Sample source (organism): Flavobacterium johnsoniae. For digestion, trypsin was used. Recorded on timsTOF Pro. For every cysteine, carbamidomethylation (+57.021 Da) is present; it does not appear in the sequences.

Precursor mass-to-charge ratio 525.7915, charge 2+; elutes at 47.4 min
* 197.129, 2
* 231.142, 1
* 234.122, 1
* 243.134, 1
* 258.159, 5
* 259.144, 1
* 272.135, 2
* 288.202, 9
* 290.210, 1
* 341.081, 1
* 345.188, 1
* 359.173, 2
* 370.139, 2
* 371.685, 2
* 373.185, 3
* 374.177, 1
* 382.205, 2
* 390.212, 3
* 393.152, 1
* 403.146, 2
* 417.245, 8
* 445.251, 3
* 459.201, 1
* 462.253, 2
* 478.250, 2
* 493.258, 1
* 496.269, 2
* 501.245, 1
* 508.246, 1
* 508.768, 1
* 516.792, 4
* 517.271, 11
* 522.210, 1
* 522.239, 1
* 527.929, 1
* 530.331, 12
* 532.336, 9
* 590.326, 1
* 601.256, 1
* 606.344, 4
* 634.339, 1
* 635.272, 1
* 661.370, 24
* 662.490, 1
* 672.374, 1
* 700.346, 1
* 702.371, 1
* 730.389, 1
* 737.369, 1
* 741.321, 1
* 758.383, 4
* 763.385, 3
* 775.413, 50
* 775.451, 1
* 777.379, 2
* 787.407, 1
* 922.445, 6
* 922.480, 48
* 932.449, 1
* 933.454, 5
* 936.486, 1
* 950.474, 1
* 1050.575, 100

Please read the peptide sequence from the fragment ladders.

The precursor sits at m/z 525.7915 with charge 2+, so the neutral mass is 1049.568 Da.

y ions in order from the C-terminus, measured from water plus a proton (19.018):
y2 288.202: +269.184 = a gap that fits L/I + R (order open)
y3 417.245: +129.043 = E
y4 530.331: +113.086 = L/I
y5 661.370: +131.039 = M
y6 775.413: +114.043 = N
y7 922.480: +147.067 = F
The gap from the last y ion to the whole peptide (MH+) is 128.10, which corresponds to K

b series, N-terminal end first, starting from the mass of a proton (1.007):
b 390.212: +389.205 = an unread stretch
b 634.339: +244.127 = a gap that fits F + P, or L/I + M (order open)
b 763.385: +129.046 = E
Last b ion to whole peptide (MH+, less water): 269.18 = a gap that fits L/I + R (order open)

These singly charged ions give only part of the sequence: KFNMLE<gap 269.184>. Each L may be isoleucine.

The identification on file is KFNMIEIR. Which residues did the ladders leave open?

Gap 269.184 -> IR (269.185)
Peptide mass: 1049.569 Da (calculated).

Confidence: 0.99
Interpreted peaks:
int(IE)	243.134
b2-18	258.159
b2-17	259.144
y2	288.202
int(NMI)	359.173
b3-17	373.185
int(MIE)	374.177
b3	390.212
y3	417.245
y4	530.331
a5	606.344
b5	634.339
y5	661.370
y6-17	758.383
b6	763.385
y6	775.413
y7	922.480
precursor	1050.575